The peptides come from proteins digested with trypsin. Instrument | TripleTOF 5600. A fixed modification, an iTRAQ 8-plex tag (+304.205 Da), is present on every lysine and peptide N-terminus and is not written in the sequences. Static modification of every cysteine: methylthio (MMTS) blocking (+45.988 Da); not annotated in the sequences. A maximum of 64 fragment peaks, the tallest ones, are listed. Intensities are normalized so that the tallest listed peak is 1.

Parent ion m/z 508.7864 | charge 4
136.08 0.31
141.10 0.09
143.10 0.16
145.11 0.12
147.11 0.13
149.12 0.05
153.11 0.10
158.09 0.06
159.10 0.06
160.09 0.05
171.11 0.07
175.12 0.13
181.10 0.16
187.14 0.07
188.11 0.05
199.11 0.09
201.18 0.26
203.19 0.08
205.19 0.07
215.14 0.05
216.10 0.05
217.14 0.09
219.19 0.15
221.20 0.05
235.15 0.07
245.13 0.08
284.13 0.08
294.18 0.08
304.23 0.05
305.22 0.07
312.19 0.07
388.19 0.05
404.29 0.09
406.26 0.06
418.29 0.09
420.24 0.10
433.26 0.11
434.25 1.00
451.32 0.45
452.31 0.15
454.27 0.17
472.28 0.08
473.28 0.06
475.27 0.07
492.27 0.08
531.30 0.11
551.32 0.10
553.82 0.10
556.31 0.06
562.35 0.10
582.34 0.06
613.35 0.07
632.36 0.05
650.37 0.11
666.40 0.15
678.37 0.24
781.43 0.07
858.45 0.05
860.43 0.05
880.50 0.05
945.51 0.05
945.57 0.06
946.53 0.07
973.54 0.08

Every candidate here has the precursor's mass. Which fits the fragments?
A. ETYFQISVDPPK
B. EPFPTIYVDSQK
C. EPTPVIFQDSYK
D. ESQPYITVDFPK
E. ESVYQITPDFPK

The answer is EPFPTIYVDSQK, option B. Matched b and y ions per candidate: 2 for A, 7 for B, 4 for C, 3 for D and 3 for E.

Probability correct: 99%
Matched peaks: 434.25 b1; 451.32 y1; 136.08 imm Y; 678.37 b3; 666.40 y3; 650.37 a3; 531.30 b2; 562.35 y2-NH3; 294.18 PTI-H2O internal; 781.43 y4; 312.19 PTI internal; 406.26 a1; 556.31 PFPTI internal; 858.45 b5-H2O; 880.50 y5